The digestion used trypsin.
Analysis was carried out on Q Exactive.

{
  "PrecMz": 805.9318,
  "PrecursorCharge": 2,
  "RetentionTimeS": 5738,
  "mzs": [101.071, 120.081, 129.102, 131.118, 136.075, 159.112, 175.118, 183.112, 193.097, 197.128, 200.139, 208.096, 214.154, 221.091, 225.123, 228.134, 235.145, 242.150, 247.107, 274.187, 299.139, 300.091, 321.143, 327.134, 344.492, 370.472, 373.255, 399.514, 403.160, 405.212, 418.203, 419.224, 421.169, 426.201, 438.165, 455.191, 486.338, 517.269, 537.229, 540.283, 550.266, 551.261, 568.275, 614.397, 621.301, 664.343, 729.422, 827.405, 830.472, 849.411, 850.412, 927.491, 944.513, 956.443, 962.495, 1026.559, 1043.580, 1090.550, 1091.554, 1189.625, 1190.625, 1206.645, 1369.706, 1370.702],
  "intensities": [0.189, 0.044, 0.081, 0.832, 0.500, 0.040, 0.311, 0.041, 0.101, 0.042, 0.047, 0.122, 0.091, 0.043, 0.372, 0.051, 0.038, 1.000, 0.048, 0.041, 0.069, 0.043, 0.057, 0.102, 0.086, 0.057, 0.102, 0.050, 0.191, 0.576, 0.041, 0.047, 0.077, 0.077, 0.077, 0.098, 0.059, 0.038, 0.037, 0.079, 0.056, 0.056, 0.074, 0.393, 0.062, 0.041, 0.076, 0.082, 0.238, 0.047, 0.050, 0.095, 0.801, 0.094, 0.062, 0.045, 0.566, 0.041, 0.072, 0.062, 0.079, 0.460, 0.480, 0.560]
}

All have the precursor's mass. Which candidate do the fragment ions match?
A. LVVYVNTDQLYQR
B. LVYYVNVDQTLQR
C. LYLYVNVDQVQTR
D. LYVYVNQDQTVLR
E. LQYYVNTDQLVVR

Answer: E
Matched b and y ion counts: 1 for A, 1 for B, 1 for C, 1 for D and 14 for E.

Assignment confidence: 0.99
Peaks accounted for: 101.07 (immonium Q), 136.08 (immonium Y), 175.12 (y1), 214.15 (a2), 225.12 (b2-NH3), 242.15 (b2), 274.19 (y2), 299.14 (internal-YY-CO), 327.13 (internal-YY), 373.26 (y3), 405.21 (b3), 426.20 (internal-YYV), 455.19 (internal-QYY), 486.34 (y4), 540.28 (a4), 550.27 (b4-H2O), 568.28 (b4), 614.40 (y5), 729.42 (y6), 830.47 (y7), 927.49 (y8-NH3), 944.51 (y8), 1026.56 (y9-NH3), 1043.58 (y9), 1189.63 (y10-NH3), 1190.63 (y10-NH3 isotope), 1206.65 (y10), 1369.71 (y11), 1370.70 (y11 isotope)